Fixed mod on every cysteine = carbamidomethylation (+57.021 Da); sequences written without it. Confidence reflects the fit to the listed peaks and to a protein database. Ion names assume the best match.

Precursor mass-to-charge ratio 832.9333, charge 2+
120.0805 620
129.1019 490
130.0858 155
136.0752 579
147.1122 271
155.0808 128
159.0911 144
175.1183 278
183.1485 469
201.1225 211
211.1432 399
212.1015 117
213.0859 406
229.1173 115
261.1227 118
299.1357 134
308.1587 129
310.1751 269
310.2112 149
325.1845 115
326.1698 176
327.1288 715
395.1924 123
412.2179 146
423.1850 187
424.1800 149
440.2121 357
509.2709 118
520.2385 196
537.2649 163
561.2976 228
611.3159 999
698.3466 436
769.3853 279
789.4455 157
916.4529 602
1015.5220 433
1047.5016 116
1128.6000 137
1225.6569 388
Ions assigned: 611.3159 = y(5), 327.1288 = internal PDN, 120.0805 = imm. F, 916.4529 = y(8), 136.0752 = imm. Y, 129.1019 = y(1)-H2O, 183.1485 = a(2), 698.3466 = y(6), 1015.5220 = y(9), 213.0859 = internal PD, 211.1432 = b(2), 1225.6569 = y(11), 440.2121 = b(4), 769.3853 = y(7), 147.1122 = y(1), 310.1751 = y(2), 520.2385 = b(5)-NH3, 423.1850 = b(4)-NH3, 326.1698 = b(3), 537.2649 = b(5), 130.0858 = y(1)-NH3, 310.2112 = internal PIV, 424.1800 = internal PDNP, 412.2179 = a(4), 1128.6000 = y(10), 308.1587 = b(3)-H2O, 155.0808 = internal PG, 509.2709 = a(5), 212.1015 = internal NP, 325.1845 = internal NPI
Best candidate: LPDNPIVFASPGFYK, 0.90
Chemical formula: C81H117N17O21; Calculated monoisotopic mass: 1663.8610 Da; Cleavages seen: 11 of 14; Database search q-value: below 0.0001; Source protein: PAS domain-containing protein (PHATRDRAFT_15977, B7GAN3); Organism: Phaeodactylum tricornutum; Order taken from the database: L1-P2, P11-F13

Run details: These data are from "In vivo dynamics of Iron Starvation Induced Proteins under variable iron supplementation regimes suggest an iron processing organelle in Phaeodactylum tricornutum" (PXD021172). The specimen is from Phaeodactylum tricornutum. Recorded for this sample: material: cells. Protein cleavage by trypsin. Note that the instrument was Q Exactive Plus.